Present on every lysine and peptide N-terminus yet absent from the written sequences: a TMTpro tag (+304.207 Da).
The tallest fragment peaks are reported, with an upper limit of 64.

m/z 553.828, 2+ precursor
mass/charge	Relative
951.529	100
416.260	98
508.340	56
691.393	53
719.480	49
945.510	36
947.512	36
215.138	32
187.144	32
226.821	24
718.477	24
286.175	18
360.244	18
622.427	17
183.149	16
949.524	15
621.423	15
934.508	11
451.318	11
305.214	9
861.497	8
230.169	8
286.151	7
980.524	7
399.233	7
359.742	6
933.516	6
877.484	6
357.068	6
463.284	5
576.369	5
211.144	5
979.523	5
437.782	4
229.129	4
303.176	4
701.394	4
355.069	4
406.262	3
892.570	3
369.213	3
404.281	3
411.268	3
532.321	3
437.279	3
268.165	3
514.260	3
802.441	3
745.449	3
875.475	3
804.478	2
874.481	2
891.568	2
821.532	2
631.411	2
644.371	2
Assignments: 416.260 y4; 691.393 b4; 305.214 intact tag; 861.497 b6; 286.151 y3-17; 399.233 y4-17; 463.284 b2; 576.369 b3; 229.129 y2-17; 303.176 y3; 701.394 y7; 406.262 b1; 514.260 y5-17; 804.478 b5; 644.371 y6
Top candidate: TGLDIGAR (99%)
Calculated monoisotopic mass: 1105.6416 Da
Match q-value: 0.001
Residues whose order the peaks leave open: A7-R8

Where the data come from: Proteins were digested with trypsin. Spectrometer: Orbitrap Fusion Lumos.